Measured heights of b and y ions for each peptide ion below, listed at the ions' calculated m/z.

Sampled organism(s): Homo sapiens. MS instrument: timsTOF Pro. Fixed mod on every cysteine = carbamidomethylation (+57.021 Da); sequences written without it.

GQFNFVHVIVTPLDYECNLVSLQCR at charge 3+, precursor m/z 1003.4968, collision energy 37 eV
463.208;64 = y3 | 576.292;35 = y4
663.324;56 = y5 | 721.332;40 = y11++
726.904;46 = b13++ | 762.393;28 = y6
784.417;40 = b14++ | 875.477;16 = y7
883.914;41 = y14++ | 930.470;32 = b16++
934.438;46 = y15++ | 989.520;21 = y8
1042.547;27 = b9 | 1067.507;46 = b18++
1124.049;29 = b19++ | 1141.615;15 = b10
1149.550;26 = y9 | 1173.583;100 = b20++
1217.099;44 = b21++

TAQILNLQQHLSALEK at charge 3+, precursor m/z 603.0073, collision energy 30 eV
276.155;36 = y2 | 301.151;64 = b3
389.239;35 = y3 | 414.235;39 = b4
460.277;49 = y4 | 527.288;74 = y9++
527.319;36 = b5 | 547.309;100 = y5
583.830;51 = y10++ | 640.852;40 = y11++
641.362;100 = b6 | 660.393;69 = y6
674.373;28 = b12++ | 697.394;98 = y12++
753.936;78 = y13++ | 754.446;43 = b7
797.452;50 = y7 | 817.965;41 = y14++
925.510;64 = y8 | 1053.569;50 = y9
1393.780;34 = y12

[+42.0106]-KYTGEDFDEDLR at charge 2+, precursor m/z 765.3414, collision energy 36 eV
288.203;99 = y2 | 334.176;81 = b2
403.230;24 = y3 | 435.224;69 = b3
492.245;41 = b4 | 532.273;61 = y4
621.288;60 = b5 | 647.299;46 = y5
736.315;73 = b6 | 794.368;100 = y6
883.383;19 = b7 | 909.395;72 = y7
998.410;39 = b8 | 1038.438;57 = y8
1095.459;56 = y9 | 1196.507;75 = y10
1242.480;21 = b10 | 1359.570;37 = y11

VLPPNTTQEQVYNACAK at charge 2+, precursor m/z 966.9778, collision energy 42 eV
378.181;29 = y3 | 407.265;100 = b4
563.261;18 = y5 | 622.356;13 = b6
726.324;65 = y6 | 825.392;51 = y7
953.451;43 = y8 | 980.505;42 = b9

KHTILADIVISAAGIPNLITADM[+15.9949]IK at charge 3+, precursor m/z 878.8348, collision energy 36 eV
260.197;13 = y2 | 297.192;44 = b5++
407.232;49 = y3 | 446.766;43 = b8++
480.293;6 = b4 | 496.300;78 = b9++
522.259;16 = y4 | 552.842;82 = b10++
566.308;80 = y10++ | 593.296;34 = y5
593.377;30 = b5 | 596.358;42 = b11++
622.850;51 = y11++ | 631.877;39 = b12++
651.360;35 = y12++ | 664.414;22 = b6
667.396;73 = b13++ | 686.879;43 = y13++
694.344;27 = y6 | 695.906;100 = b14++
752.448;50 = b15++ | 779.441;16 = b7
807.428;27 = y7 | 822.455;39 = y16++
914.538;29 = b18++ | 991.594;16 = b9
1104.678;38 = b10 | 1131.608;36 = y10
1301.713;35 = y12

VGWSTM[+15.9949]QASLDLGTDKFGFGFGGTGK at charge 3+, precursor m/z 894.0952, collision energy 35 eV
343.176;98 = b3 | 362.203;48 = y4
414.206;68 = y9++ | 419.225;70 = y5
430.208;53 = b4 | 531.256;35 = b5
551.788;92 = y11++ | 566.293;38 = y6
609.301;40 = y12++ | 623.315;50 = y7
659.825;73 = y13++ | 678.292;72 = b6
688.336;69 = y14++ | 744.878;55 = y15++
827.405;48 = y9 | 858.933;45 = y17++
877.387;20 = b8 | 902.449;60 = y18++
927.441;54 = b17++ | 937.968;66 = y19++
974.473;25 = y10 | 1001.997;100 = y20++
1029.485;45 = b19++ | 1075.515;45 = y21++
1077.503;29 = b10 | 1126.039;52 = y22++
1169.555;98 = y23++ | 1192.530;48 = b11
1239.076;37 = b24++ | 1262.594;35 = y24++
1291.105;58 = y25++

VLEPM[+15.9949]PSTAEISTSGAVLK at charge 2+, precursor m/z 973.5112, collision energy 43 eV
342.202;80 = b3 | 359.265;93 = y3
586.291;100 = b5 | 762.436;54 = y8
871.423;47 = b8 | 875.520;44 = y9
1004.562;86 = y10 | 1075.599;19 = y11
1360.732;17 = y14

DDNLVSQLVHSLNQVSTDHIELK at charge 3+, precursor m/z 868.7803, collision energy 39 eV
231.061;33 = b2 | 260.197;70 = y2
345.104;67 = b3 | 389.239;36 = y3
458.188;100 = b4 | 502.324;16 = y4
557.257;47 = b5 | 561.283;30 = b10++
639.382;78 = y5 | 642.333;27 = y11++
644.289;15 = b6 | 661.341;46 = b12++
718.362;26 = b13++ | 754.409;16 = y6
772.347;21 = b7 | 782.392;72 = b14++
810.921;45 = y14++ | 831.926;25 = b15++
855.457;31 = y7 | 860.455;25 = y15++
885.431;25 = b8 | 916.997;49 = y16++
942.489;85 = y8 | 1024.542;47 = y18++
1041.557;32 = y9 | 1052.009;33 = b19++
1074.076;39 = y19++ | 1108.551;27 = b20++
1130.618;34 = y20++ | 1169.616;32 = y10
1173.072;18 = b21++ | 1229.614;14 = b22++
1283.659;12 = y11 | 1321.675;25 = b12
1620.834;40 = y14

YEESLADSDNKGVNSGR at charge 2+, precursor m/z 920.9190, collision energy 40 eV
319.172;48 = y3 | 422.156;33 = b3
433.215;85 = y4 | 509.188;28 = b4
589.305;100 = y6 | 622.272;44 = b5
717.400;55 = y7 | 808.336;40 = b7
831.443;45 = y8 | 946.470;49 = y9
1033.502;25 = y10 | 1148.529;51 = y11
1219.566;13 = y12 | 1332.650;67 = y13

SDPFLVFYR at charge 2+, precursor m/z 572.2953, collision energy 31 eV
300.119;31 = b3 | 338.182;45 = y2
485.251;67 = y3 | 560.271;8 = b5
584.319;89 = y4 | 659.340;15 = b6
697.403;100 = y5 | 844.472;52 = y6
941.524;36 = y7